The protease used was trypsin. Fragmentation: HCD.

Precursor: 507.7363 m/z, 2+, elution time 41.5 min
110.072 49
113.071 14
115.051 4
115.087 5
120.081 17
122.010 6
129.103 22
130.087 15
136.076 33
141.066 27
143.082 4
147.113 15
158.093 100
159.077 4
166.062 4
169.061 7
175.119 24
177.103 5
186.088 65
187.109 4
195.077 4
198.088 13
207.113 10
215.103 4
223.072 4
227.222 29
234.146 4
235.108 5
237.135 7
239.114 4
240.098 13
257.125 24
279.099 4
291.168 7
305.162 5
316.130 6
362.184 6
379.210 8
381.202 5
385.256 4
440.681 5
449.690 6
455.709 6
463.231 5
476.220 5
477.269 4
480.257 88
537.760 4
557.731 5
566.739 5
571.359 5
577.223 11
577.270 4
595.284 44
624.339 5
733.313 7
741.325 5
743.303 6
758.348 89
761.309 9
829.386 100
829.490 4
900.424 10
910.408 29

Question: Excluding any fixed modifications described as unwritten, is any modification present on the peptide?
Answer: Nope.

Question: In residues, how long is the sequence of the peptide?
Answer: Peptide length = 9 residues.

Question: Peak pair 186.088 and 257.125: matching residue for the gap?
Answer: The peaks are 71.037 apart, matching alanine (A) with residue mass 71.037.

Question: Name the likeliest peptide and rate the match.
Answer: {"NAAYDTGFR": 0.99}

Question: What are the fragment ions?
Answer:
m/z 115.087: int. AA-CO
m/z 120.081: Imm-F
m/z 136.076: Imm-Y
m/z 141.066: int. TG-H2O
m/z 143.082: int. AA
m/z 158.093: a2
m/z 159.077: int. TG
m/z 169.061: b2-NH3
m/z 175.119: y1
m/z 186.088: b2
m/z 207.113: int. AY-CO
m/z 235.108: int. AY
m/z 239.114: b3-H2O
m/z 240.098: b3-NH3
m/z 257.125: b3
m/z 279.099: int. YD
m/z 305.162: y2-NH3
m/z 362.184: y3-NH3
m/z 379.210: y3
m/z 463.231: y4-NH3
m/z 480.257: y4
m/z 577.270: y5-H2O
m/z 595.284: y5
m/z 741.325: y6-NH3
m/z 758.348: y6
m/z 829.386: y7
m/z 900.424: y8

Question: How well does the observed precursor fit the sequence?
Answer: Theoretical m/z = 507.7356, thus error = +1.4 ppm.

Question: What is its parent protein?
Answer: Vitellogenin 6 precursor (vtg6, A0A8M1NG90), residues 1296 to 1304; it is shared, with other genes numbering 1.

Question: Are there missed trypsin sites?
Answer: The peptide contains none.

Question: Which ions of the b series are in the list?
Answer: b2 and b3.